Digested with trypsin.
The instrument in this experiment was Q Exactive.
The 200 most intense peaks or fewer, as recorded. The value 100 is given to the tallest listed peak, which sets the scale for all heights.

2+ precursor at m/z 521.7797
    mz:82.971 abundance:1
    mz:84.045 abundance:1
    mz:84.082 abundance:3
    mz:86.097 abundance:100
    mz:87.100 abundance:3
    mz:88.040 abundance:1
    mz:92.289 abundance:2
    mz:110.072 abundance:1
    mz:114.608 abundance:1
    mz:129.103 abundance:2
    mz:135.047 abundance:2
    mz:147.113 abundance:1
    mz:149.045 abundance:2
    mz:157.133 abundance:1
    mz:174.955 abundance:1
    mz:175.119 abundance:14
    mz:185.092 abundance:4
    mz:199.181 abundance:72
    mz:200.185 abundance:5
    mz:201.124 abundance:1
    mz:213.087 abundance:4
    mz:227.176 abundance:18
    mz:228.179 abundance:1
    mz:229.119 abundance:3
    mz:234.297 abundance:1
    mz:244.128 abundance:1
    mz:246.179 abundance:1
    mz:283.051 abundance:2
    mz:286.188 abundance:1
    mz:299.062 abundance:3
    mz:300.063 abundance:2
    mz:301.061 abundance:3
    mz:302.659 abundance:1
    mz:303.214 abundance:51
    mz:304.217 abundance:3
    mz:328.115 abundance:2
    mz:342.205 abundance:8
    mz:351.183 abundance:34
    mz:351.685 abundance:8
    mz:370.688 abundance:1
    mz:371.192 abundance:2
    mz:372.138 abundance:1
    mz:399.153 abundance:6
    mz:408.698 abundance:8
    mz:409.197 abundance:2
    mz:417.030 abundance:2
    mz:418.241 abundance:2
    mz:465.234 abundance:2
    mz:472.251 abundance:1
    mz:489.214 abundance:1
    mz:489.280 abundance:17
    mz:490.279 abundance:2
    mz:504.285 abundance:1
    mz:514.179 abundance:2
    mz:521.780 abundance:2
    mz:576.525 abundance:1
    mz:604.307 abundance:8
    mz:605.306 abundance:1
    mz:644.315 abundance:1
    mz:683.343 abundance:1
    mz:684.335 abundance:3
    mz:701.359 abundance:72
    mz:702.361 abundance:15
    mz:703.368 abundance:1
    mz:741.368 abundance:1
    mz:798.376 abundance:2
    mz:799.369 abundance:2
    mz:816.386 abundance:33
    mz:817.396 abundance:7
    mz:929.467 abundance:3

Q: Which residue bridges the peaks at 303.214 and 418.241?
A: The gap comes to 115.027. The residue that fits is aspartate (D), residue mass 115.027.

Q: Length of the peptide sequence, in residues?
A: A total of 9 residues.

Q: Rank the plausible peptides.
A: LIDPDADKR
Confidence in the match: secure

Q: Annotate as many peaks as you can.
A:
| m/z | ion |
|---|---|
| 175.119 | y1 |
| 303.214 | y2 |
| 418.241 | y3 |
| 489.280 | y4 |
| 604.307 | y5 |
| 302.659 | y5(2+) |
| 701.359 | y6 |
| 351.183 | y6(2+) |
| 816.386 | y7 |
| 408.698 | y7(2+) |
| 929.467 | y8 |
| 227.176 | b2 |
| 342.205 | b3 |
| 286.188 | y2-NH3 |
| 472.251 | y4-NH3 |
| 683.343 | y6-H2O |
| 684.335 | y6-NH3 |
| 798.376 | y7-H2O |
| 199.181 | a2 |
| 521.780 | parent(2+) |
| 185.092 | internal-DP-CO |
| 201.124 | internal-ID-CO |
| 213.087 | internal-DP |
| 229.119 | internal-ID |
| 244.128 | internal-DK |
| 328.115 | internal-DPD |
| 399.153 | internal-DPDA |
| 84.082 | K-NH3 immonium |
| 86.097 | L/I immonium |
| 88.040 | D immonium |
| 87.100 | L/I immonium iso1 |
| 200.185 | a2 iso1 |
| 228.179 | b2 iso1 |
| 304.217 | y2 iso1 |
| 351.685 | y6(2+) iso1 |
| 409.197 | y7(2+) iso1 |
| 490.279 | y4 iso1 |
| 605.306 | y5 iso1 |
| 702.361 | y6 iso1 |
| 703.368 | y6 iso2 |
| 817.396 | y7 iso1 |

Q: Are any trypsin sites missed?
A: 1 altogether: after K8.

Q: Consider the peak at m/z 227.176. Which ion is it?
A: m/z 227.176, ion b2, the first 2 residues (LI), charge 1+.

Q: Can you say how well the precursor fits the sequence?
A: Theoretical m/z 521.7800; mass error -0.6 ppm.

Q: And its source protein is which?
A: calcium/calmodulin-dependent protein kinase (FUG_LOCUS477335, A0A4E9EI19, Gibberella zeae), residues 258 to 266.